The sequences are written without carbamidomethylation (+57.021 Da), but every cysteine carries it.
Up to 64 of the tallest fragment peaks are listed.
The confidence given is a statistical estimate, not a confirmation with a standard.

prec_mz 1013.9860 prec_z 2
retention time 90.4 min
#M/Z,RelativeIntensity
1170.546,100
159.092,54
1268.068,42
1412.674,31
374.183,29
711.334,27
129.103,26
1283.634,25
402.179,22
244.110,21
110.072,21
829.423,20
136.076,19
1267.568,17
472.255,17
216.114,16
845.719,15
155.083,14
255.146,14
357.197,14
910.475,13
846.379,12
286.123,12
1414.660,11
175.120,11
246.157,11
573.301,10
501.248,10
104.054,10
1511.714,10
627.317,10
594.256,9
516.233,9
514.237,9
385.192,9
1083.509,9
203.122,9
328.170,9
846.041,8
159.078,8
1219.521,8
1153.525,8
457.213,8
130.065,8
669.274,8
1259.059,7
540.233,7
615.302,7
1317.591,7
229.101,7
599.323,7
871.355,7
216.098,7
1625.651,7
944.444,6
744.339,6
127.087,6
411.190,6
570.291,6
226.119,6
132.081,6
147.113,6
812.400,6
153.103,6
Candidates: {"MVGPMVELPEDQQTPEAR": "confident"}
Formula: C85H139N23O30S2
Error: +3.7 ppm
Share of listed intensity explained: 37%
Cleavages seen: 11 of 17
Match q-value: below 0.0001
From protein: Calcium-binding protein NCS-1 (CAALFM_C108680CA, A0A1D8PEF8)
Observed mass: 2025.957 Da
Identified fragments:
y10	1170.546
y12	1412.674
y11	1283.634
y7	829.423
y4	472.255
a4	357.197
internal GPM	286.123
y1	175.120
y2	246.157
y5	573.301
immonium M	104.054
b5	516.233
b4	385.192
a2	203.122
internal PMV	328.170
y10-NH3	1153.525
internal PMVE	457.213
b6	615.302
y8	944.444
b7	744.339
y7-NH3	812.400

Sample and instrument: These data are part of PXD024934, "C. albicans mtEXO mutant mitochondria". Material from Candida albicans was analysed. Recorded for this sample: material: isolated mitochondria; extract: FASP trypsin digest. The digest was prepared with trypsin. Spectra from LTQ Orbitrap Elite, fragmentation method HCD.